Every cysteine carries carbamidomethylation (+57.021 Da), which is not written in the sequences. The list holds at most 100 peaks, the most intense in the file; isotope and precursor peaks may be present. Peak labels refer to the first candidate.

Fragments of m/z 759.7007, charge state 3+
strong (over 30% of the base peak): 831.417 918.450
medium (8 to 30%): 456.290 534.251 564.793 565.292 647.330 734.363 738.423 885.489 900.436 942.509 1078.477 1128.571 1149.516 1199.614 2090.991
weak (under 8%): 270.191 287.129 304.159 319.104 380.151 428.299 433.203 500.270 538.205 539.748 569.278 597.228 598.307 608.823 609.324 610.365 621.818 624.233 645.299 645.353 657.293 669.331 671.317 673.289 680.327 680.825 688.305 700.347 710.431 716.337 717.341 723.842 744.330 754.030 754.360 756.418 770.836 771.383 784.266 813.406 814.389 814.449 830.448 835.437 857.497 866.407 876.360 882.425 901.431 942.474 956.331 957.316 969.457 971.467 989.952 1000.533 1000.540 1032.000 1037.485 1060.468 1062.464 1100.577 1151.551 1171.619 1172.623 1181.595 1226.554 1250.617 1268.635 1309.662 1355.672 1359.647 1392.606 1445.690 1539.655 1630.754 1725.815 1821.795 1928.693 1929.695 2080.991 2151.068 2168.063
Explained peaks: int(LR) at 270.191, y2-NH3 at 287.129, y2 at 304.159, int(ACS) at 319.104, a4 at 428.299, y3 at 433.203, b4 at 456.290, b10(2+) at 500.270, y4 at 534.251, y9(2+) at 539.748, b11(2+) at 564.793, b11(2+) isotope at 565.292, b6 at 610.365, y5 at 647.330, b13-H2O(2+) at 671.317, b13(2+) at 680.327, b13(2+) isotope at 680.825, a7 at 710.431, b14(2+) at 723.842, y6 at 734.363, b7 at 738.423, precursor-NH3(3+) at 754.030, precursor-NH3(3+) isotope at 754.360, y7-H2O at 813.406, y7-NH3 at 814.389, y7 at 831.417, a8 at 857.497, b8 at 885.489, y8-H2O at 900.436, y8 at 918.450, b9 at 942.509, y19-NH3(2+) at 1037.485, y9-H2O at 1060.468, y9 at 1078.477, a11 at 1100.577, b11 at 1128.571, y10 at 1149.516, a12 at 1171.619, a12 isotope at 1172.623, b12-H2O at 1181.595, b12 at 1199.614, b13 at 1359.647, y13 at 1392.606, y14 at 1539.655, b16 at 1630.754, b17-H2O at 1725.815, y17 at 1821.795, y19 at 2090.991
ID: SVLRPGQFGGEACSPSLTEER (99%)
Monoisotopic mass: 2276.0855 Da | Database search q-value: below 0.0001 | Neutral mass: 2276.080 Da | Order taken from the database: S1-V2, L3-R4, P5-G6, E20-R21

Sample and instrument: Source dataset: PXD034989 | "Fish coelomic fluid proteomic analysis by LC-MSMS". Digestion enzyme: trypsin. These spectra were measured on timsTOF Pro.